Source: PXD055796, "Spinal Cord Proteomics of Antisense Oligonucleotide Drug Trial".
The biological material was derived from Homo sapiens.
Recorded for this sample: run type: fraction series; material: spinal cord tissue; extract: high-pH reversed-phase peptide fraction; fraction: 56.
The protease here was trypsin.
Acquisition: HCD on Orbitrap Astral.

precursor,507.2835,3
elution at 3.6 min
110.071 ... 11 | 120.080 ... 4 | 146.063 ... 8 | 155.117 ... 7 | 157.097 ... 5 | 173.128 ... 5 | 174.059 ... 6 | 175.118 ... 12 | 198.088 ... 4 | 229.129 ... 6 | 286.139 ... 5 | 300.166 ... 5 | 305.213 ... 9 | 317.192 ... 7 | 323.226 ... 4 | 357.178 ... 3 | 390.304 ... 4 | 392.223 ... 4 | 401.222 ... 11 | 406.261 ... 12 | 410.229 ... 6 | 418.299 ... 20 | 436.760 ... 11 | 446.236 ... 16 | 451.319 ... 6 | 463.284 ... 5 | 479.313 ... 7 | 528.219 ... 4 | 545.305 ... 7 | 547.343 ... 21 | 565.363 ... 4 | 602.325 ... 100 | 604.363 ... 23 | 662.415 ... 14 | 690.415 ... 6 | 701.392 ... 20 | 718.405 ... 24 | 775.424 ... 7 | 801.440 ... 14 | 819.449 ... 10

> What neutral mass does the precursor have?
The value is 1518.829 Da, the product of (m/z − 1.00728) and 3.

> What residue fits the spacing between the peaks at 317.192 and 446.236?
The separation is 129.044, consistent with glutamate (E) at residue mass 129.043.

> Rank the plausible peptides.
[TMTpro]-LEGNTVGVEAAR
Chance of being right: 0.99
Runners-up: nothing close

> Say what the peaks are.
175.118 -> y(1)+, 317.192 -> y(3)+, 446.236 -> y(4)+, 545.305 -> y(5)+, 602.325 -> y(6)+, 701.392 -> y(7)+, 418.299 -> b(1)+, 547.343 -> b(2)+, 604.363 -> b(3)+, 718.405 -> b(4)+, 819.449 -> b(5)+, 229.129 -> y(2)-NH3+, 300.166 -> y(3)-NH3+, 801.440 -> b(5)-H2O+, 390.304 -> a(1)+, 690.415 -> a(4)+, 157.097 -> int. VG, 286.139 -> int. GVE, 357.178 -> int. GVEA, 305.213 -> tag ion

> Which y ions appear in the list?
y1, y3, y4, y5, y6 and y7.

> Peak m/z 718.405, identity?
m/z: 718.405 | Ion: b(4)+ | Description: the first 4 residues (LEGN), charge 1+

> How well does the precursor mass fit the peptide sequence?
Calculated m/z 507.2848 implies an error of -2.6 ppm.